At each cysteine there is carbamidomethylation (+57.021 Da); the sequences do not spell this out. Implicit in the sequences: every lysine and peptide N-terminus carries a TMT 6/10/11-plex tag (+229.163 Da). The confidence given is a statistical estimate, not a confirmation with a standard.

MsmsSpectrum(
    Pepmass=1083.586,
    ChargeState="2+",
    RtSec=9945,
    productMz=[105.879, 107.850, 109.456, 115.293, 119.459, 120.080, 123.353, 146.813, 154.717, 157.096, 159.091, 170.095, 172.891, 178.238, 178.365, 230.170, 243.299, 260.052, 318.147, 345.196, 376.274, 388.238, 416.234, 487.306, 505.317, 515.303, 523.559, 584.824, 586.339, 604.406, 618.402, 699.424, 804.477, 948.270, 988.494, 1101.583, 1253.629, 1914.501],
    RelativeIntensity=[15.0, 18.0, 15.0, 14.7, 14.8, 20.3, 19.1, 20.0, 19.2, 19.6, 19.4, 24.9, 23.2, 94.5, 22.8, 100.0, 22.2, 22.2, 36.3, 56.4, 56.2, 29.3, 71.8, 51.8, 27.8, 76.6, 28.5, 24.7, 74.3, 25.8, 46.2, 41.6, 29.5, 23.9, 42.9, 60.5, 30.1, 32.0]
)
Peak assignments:
376.274 y1
505.317 y2
618.402 y3
804.477 y4
345.196 b1
416.234 b2
515.303 b3
586.339 b4
699.424 b5
988.494 b7
1101.583 b8
388.238 a2
487.306 a3
120.080 imm F
159.091 imm W
230.170 tag ion
Suggested sequence: DAVALCELFNWLEK
Confidence in the match: confident
Modifications: only the fixed ones
Monoisotopic mass: 2165.1597 Da
Cleavages seen: 11 of 13
From protein: X-prolyl aminopeptidase 1 (XPNPEP1, A0ABI7W044)
Species: Felis catus
Precursor neutral mass: 2165.157 Da
Residues whose order the peaks leave open: C6-E7, F9-N10

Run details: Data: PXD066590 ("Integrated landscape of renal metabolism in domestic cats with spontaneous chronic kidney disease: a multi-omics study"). Sample origin: Felis catus. Sample conditions: material: kidney cortex. The digestion used trypsin. The data come from Orbitrap Fusion Lumos.